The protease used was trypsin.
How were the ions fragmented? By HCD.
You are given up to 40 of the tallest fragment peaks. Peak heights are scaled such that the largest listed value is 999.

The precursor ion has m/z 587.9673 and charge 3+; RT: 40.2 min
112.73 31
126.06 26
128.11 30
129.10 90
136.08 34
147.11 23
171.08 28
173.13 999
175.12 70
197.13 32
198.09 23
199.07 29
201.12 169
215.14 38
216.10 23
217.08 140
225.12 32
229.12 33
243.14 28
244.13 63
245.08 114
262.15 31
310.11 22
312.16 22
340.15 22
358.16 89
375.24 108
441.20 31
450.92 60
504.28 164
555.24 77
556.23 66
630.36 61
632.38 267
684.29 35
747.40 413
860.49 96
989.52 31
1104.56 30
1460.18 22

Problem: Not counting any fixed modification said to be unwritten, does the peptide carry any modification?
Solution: Yes. To report: deamidation on N10.

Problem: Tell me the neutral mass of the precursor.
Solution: Result 1760.880 Da; calc: (m/z − 1.00728) × 3.

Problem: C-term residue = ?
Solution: It is arginine (R).

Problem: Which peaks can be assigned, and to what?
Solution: 175.12: y1+; 262.15: y2+; 375.24: y3+; 504.28: y4+; 632.38: y5+; 747.40: y6+; 860.49: y7+; 989.52: y8+; 1104.56: y9+; 201.12: b2+; 244.13: y4-NH3++; 312.16: b3-NH3+; 173.13: a2+; 198.09: int(QS-H2O); 199.07: int(SE-H2O); 215.14: int(EL-CO); 216.10: int(QS); 217.08: int(SE); 225.12: int(EL-H2O); 229.12: int(LD); 243.14: int(EL); 245.08: int(DE); 340.15: int(ELD-H2O); 358.16: int(ELD)

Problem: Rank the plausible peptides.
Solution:
* SLQSELDEIN(deam)KELSR, 99%